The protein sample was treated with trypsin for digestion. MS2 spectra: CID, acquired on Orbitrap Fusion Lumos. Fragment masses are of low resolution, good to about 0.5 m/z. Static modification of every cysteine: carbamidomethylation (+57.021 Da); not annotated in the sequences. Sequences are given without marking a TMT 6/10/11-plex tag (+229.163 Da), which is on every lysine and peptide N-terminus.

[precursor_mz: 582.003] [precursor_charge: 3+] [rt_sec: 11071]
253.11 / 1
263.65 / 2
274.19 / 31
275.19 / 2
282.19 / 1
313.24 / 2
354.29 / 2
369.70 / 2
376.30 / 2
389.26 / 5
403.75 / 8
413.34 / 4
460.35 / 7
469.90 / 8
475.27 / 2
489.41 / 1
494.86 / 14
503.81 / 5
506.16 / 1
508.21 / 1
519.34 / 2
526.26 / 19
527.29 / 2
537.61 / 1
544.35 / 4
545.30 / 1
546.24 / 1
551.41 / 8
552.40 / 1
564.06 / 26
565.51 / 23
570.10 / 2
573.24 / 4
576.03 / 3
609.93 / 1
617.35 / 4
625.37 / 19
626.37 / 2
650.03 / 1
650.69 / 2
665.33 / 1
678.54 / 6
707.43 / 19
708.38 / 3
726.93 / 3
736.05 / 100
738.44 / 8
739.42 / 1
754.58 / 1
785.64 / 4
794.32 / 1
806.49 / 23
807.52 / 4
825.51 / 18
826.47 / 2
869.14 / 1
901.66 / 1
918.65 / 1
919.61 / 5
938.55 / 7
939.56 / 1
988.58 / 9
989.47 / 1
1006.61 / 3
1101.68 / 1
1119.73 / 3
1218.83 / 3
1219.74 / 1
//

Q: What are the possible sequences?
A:
1. SLGGYVLSLVHDVR	0.99

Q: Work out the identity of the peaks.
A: 274.19 = y2 | 369.70 = y6++ | 389.26 = y3 | 403.75 = b6++ | 413.34 = y7++ | 460.35 = b7++ | 469.90 = y8++ | 494.86 = b8-H2O++ | 503.81 = b8++ | 526.26 = y4 | 527.29 = y4 iso1 | 544.35 = b4 | 545.30 = b4 iso1 | 551.41 = b9-H2O++ | 576.03 = parent-H2O+++ | 625.37 = y5 | 626.37 = y5 iso1 | 678.54 = b11++ | 707.43 = b5 | 708.38 = b5 iso1 | 726.93 = b12-H2O++ | 736.05 = b12++ | 738.44 = y6 | 739.42 = y6 iso1 | 785.64 = b13++ | 806.49 = b6 | 807.52 = b6 iso1 | 825.51 = y7 | 826.47 = y7 iso1 | 919.61 = b7 | 938.55 = y8 | 939.56 = y8 iso1 | 988.58 = b8-H2O | 989.47 = b8-H2O iso1 | 1006.61 = b8 | 1119.73 = b9 | 1218.83 = b10 | 1219.74 = b10 iso1

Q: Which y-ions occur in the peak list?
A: y2, y3, y4, y5, y6, y7 and y8.

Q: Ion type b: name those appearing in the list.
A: b4, b5, b6, b7, b8, b9, b10, b11, b12 and b13.

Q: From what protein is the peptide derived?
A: Tyrosine-protein kinase ZAP-70 (ZAP70, P43403), residues 42 to 55.

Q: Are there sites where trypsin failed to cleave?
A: Missed sites: 0.